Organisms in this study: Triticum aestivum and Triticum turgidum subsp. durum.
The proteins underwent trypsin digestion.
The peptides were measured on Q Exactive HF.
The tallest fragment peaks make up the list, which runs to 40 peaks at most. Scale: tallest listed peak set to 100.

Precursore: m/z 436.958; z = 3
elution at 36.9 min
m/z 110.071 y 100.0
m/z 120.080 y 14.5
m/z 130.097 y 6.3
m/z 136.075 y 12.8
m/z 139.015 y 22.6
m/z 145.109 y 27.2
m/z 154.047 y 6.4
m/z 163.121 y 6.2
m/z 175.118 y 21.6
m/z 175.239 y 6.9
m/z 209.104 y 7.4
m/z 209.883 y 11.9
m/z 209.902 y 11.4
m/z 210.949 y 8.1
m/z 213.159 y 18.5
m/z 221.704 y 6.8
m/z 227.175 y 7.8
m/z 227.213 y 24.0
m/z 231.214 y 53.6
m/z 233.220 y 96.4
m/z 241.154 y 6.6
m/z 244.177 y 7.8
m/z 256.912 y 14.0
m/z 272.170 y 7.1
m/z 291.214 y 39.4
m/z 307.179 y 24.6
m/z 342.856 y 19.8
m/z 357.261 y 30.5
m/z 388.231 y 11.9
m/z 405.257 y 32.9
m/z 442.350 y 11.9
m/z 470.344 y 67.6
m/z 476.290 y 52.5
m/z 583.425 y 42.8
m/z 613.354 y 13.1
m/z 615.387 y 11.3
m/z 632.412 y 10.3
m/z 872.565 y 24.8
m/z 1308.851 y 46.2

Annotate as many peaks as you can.
291.214: y1 +K(itraq4), 405.257: y2 +N, 476.290: y3 +A, 613.354: y4 +H, 307.179: y4²⁺, 244.177: b1 +(itraq4)-V, 357.261: b2 +L, 470.344: b3 +L, 583.425: b4 +L, 388.231: y2-NH3, 442.350: a3, 1308.851: precursor, 209.104: internal HA, 227.175: internal LL, 110.071: Imm-H, 145.109: intact tag

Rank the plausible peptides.
(itraq4)-VLLLLHANK(itraq4) [firm]

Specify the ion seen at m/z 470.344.
The ion observed at m/z 470.344 is b3. It represents the first 3 residues (VLL), charge 1+.

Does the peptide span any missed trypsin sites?
Missed sites: 0.

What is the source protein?
Signal recognition particle subunit SRP72 (TRITD_3Bv1G222710, A0A9R1QVI3, Triticum turgidum), residues 332 to 340 (shared; other genes: 6).